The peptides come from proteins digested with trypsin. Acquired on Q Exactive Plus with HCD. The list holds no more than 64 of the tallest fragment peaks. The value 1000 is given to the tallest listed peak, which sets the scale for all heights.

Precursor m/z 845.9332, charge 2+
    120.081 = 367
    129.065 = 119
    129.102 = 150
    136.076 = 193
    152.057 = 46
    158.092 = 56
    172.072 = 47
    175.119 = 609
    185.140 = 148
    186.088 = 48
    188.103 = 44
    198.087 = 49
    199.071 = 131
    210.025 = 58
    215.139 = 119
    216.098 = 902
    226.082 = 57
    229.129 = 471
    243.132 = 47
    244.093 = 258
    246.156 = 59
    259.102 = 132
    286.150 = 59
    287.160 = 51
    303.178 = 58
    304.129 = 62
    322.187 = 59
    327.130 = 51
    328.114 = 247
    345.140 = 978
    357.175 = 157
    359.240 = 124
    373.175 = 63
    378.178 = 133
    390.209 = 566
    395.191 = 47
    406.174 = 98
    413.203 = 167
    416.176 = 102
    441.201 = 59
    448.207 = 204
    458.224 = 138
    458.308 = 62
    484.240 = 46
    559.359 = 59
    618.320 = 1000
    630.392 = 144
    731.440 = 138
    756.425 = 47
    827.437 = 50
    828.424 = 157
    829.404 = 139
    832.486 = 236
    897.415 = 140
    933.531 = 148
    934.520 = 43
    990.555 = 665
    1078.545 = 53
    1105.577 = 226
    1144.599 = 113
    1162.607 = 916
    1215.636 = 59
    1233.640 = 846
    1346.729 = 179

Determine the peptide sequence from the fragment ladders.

Precursor: m/z 845.9332; charge: 2+; neutral mass: 1689.852 Da.

From the C-terminus, the y series, with water plus one proton (19.018) as its origin:
y1 175.119: +156.101 = R
y2 246.156: +71.037 = A
y3 359.240: +113.084 = L/I
y4 458.308: +99.068 = V
y5 559.359: +101.051 = T
y6 630.392: +71.033 = A
y7 731.440: +101.048 = T
y8 832.486: +101.046 = T
y9 933.531: +101.045 = T
y10 990.555: +57.024 = G
y11 1105.577: +115.022 = D
y12 1162.607: +57.030 = G
y13 1233.640: +71.033 = A
y14 1346.729: +113.089 = L/I
Intact peptide (MH+) less the final y ion: 344.13 = unidentified residues

b ladder, starting at 1.007 for a proton, read from the N-terminus:
b2 216.098: +215.091 = a gap that may be N + T, or Q + S (this step gives no order)
b3 345.140: +129.042 = E
b4 458.224: +113.084 = L/I

Result: [215.091 Da]ELAGDGTTTATVLAR, incomplete where a mass is shown. L is written for L/I.

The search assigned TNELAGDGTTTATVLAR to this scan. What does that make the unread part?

215.091 Da is TN, whose residues add up to 215.091.
Peptide mass: 1689.853 Da (calculated).

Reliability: high
Assigned peaks: 345.140 b3, 1162.607 y12, 216.098 b2, 1233.640 y13, 990.555 y10, 175.119 y1, 229.129 y2-NH3, 244.093 internal NE, 328.114 b3-NH3, 832.486 y8, 1105.577 y11, 1346.729 y14, 357.175 internal NEL, 933.531 y9, 630.392 y6, 731.440 y7, 458.224 b4, 199.071 b2-NH3, 359.240 y3, 215.139 internal EL-CO, 129.065 internal AG, 1144.599 y12-H2O, 458.308 y4, 559.359 y5, 246.156 y2, 441.201 b4-NH3, 1215.636 y13-H2O, 226.082 internal NE-H2O, 158.092 y1-NH3, 327.130 b3-H2O, 198.087 b2-H2O, 243.132 internal EL, 188.103 a2